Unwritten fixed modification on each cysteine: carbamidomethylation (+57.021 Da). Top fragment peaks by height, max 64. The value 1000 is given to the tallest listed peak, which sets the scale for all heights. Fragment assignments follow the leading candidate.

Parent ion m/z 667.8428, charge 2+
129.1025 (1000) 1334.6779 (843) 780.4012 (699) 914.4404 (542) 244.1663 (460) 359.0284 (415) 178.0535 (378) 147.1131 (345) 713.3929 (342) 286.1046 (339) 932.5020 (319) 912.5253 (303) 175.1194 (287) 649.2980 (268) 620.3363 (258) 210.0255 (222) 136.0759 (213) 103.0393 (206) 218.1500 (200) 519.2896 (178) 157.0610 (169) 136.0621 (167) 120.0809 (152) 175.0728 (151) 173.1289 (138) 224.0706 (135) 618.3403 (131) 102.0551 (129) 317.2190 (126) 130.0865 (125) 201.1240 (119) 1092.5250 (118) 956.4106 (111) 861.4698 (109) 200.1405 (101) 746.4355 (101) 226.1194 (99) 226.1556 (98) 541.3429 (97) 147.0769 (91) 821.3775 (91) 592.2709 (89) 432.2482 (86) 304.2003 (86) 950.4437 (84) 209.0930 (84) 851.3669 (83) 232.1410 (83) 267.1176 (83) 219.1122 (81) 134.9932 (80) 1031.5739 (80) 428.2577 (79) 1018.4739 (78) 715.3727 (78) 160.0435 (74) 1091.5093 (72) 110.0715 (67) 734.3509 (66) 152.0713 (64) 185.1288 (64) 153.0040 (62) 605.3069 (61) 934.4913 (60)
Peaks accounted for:
147.1131 → y1+ +K
218.1500 → y2+ +A
317.2190 → y3+ +V
432.2482 → y4+ +D
618.3403 → y6+ +SV
746.4355 → y7+ +K
861.4698 → y8+ +D
932.5020 → y9+ +A
1031.5739 → y10+ +V
175.0728 → b2+ +SS
1018.4739 → b10+
129.1025 → y1-H2O+
130.0865 → y1-NH3+
200.1405 → y2-H2O+
201.1240 → y2-NH3+
157.0610 → b2-H2O+
286.1046 → b3-H2O+
147.0769 → a2+
1334.6779 → prec+
102.0551 → immonium E
Top candidate: SSEVADKSVDVAK
How sure: secure
Monoisotopic mass: 1333.6725 Da
Precursor error: -1.1 ppm
Backbone bonds with an ion: 10 of 12
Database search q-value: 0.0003
Protein match: Mitochondrial inner membrane i-AAA protease supercomplex subunit YME1 (YME1, P32795)
Stretches of unproven order: S8-V9

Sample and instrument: Species listed for the study: Chlamydomonas reinhardtii and Saccharomyces cerevisiae. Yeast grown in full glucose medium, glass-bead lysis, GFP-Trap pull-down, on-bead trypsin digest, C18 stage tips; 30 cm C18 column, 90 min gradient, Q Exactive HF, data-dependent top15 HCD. Peptides were produced with trypsin as the protease. The spectra were recorded on Q Exactive HF. The peak lists were processed by MaxQuant, which moves fragments of known charge to their 1+ m/z.